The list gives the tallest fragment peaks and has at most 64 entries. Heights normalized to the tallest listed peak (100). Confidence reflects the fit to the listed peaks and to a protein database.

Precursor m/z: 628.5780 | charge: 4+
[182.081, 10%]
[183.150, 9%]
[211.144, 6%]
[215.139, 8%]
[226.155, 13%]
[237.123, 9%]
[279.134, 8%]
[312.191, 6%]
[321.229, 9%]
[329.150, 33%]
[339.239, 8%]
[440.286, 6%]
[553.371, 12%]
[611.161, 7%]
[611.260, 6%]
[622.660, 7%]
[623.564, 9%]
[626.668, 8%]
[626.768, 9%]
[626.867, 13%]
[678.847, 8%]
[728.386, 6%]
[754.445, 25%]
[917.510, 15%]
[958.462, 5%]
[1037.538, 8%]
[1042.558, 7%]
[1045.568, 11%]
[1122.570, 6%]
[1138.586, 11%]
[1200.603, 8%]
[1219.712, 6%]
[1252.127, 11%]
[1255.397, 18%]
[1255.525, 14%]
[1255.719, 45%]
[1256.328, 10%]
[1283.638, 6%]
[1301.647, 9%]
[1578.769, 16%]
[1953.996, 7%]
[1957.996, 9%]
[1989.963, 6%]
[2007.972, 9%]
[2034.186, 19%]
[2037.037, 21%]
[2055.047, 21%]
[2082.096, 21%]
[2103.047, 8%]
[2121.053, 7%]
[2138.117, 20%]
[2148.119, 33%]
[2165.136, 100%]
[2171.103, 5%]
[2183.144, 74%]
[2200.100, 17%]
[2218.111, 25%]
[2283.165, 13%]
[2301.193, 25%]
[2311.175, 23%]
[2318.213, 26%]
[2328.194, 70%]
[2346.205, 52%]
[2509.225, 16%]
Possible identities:
1. KPLTLSNYQTNKAKHDELTYF 0.99
Modified residues: none | Molecular formula: C114H175N29O35 | Precursor mass error: +0.9 ppm | Bond coverage: 10 of 20 | Protein match: Cystatin-B (CSTB, P04080) | Protein's organism: Homo sapiens | Measured neutral mass: 2510.283 Da | Stretches of unproven order: K1-P2, S6-N7, T10-L18
Peak annotations:
- y_2, 329.150
- b_2, 226.155
- b_3, 339.239
- b_4, 440.286
- b_5, 553.371
- b_7, 754.445
- b_8, 917.510
- b_9, 1045.568
- b_18, 2082.096
- b_19, 2183.144
- b_19^3, 728.386
- b_20, 2346.205
- b_3-H2O, 321.229
- b_6-NH3^2, 312.191
- b_19-H2O, 2165.136
- b_20-H2O, 2328.194
- a_20, 2318.213
- int PL-CO, 183.150
- int PL, 211.144
- int LT, 215.139

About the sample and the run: Species listed for the study: Homo sapiens and Human immunodeficiency virus 1. Conditions of this sample: strain: CD4.221-C*12:02; material: B lymphoblastoid cells; treatment: HIV-1 NL4-3 PolV472A infection; genotype: virus Pol V472A mutant; time: 3 days post infection; extract: HLA class I peptides (W6/32 immunoprecipitation); fraction: odd fraction pool. A protease was not used on the sample before the peptides were measured. The experiment used Q Exactive HF as its mass spectrometer.